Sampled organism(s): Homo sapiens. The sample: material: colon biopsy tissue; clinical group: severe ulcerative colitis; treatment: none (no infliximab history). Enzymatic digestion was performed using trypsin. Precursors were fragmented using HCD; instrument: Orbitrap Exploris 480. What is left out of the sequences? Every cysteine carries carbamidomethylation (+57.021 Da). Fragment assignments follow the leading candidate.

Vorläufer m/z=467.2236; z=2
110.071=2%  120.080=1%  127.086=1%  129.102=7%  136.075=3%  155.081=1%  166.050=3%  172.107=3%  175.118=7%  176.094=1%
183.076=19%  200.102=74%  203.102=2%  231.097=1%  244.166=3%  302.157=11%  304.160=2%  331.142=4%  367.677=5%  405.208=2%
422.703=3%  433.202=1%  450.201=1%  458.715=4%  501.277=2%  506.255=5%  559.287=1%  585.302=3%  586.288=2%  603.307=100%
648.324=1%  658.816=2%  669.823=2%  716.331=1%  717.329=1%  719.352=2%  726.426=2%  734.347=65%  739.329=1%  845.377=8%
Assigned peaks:
| m/z | ion |
|---|---|
| 172.107 | a2 |
| 175.118 | y1 |
| 183.076 | b2-NH3 |
| 200.102 | b2 |
| 203.102 | internal TT |
| 231.097 | internal TE |
| 302.157 | y5^2+ |
| 304.160 | y2 |
| 331.142 | b3 |
| 367.677 | y6^2+ |
| 405.208 | y3 |
| 422.703 | y7-H2O^2+ |
| 458.715 | precursor-NH3^2+ |
| 506.255 | y4 |
| 585.302 | y5-H2O |
| 603.307 | y5 |
| 716.331 | y6-H2O |
| 734.347 | y6 |
| 845.377 | y7-NH3 |
Peptide call: AQMPTTER
Conf.: very high, 99%
Monoisotopic mass: 932.4386 Da
Matched intensity: 88%
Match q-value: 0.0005
Protein: Caspase-1 (CASP1, P29466)
Position in protein: 384-391
Protein's organism: Homo sapiens
Measured neutral mass: 932.433 Da